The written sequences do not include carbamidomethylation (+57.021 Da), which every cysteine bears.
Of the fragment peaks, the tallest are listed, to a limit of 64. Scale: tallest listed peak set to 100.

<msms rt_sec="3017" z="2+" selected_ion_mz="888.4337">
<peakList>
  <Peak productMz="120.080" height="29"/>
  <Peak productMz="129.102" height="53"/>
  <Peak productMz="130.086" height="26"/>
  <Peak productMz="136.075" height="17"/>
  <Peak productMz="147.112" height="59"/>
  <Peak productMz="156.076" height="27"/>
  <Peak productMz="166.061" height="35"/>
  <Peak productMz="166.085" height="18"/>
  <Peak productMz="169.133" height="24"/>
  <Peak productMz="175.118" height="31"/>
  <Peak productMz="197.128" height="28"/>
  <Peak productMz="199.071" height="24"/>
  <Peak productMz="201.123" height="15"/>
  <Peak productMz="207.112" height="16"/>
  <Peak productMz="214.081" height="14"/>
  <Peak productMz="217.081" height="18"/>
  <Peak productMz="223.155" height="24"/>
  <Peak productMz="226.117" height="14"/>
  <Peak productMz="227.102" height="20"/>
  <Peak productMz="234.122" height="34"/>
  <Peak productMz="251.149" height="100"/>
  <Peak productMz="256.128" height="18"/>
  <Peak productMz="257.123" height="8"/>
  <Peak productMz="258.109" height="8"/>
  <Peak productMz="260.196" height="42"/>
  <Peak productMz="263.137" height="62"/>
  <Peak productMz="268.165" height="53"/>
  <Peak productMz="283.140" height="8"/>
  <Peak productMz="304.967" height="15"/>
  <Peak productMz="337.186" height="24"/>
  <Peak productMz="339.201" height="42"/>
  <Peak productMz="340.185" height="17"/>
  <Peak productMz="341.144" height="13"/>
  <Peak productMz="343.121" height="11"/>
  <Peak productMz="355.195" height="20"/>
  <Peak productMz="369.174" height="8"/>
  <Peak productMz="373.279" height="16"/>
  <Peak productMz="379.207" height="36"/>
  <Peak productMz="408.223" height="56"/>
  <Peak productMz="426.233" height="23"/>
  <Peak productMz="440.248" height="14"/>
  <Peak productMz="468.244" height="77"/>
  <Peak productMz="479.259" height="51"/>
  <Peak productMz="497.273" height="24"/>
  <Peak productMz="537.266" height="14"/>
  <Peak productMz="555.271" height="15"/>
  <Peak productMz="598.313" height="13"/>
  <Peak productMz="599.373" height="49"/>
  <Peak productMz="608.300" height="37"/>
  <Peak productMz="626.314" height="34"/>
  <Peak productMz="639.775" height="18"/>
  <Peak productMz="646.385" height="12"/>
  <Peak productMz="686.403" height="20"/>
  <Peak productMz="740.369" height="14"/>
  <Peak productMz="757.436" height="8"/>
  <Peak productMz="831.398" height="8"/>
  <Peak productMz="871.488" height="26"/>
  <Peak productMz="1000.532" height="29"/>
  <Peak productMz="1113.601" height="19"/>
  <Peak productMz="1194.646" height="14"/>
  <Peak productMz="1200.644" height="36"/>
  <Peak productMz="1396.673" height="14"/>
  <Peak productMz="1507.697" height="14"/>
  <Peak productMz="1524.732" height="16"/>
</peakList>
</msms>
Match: GSSESQSLENASPEILK
Conf.: very high
Modifications: none; Chemical formula: C73H122N20O31; Share of listed intensity explained: 26%; Source protein: Remodeling and spacing factor 1 (Rsf1, E9PWW9); Observed mass: 1774.853 Da
Peak identities: 129.102 = y1-H2O, 130.086 = y1-NH3, 147.112 = y1, 214.081 = b3-H2O, 256.128 = internal ASP, 260.196 = y2, 340.185 = internal PEI, 343.121 = b4-H2O, 373.279 = y3, 599.373 = y5, 686.403 = y6, 757.436 = y7, 871.488 = y8, 1000.532 = y9, 1113.601 = y10, 1200.644 = y11

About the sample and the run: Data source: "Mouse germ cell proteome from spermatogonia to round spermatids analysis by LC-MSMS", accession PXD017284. The sample originates from Mus musculus. Conditions of this sample: material: male germ cells; fraction: fraction 1. Peptides were generated by digestion with trypsin. Acquisition details: instrument Q Exactive HF, fragmentation HCD.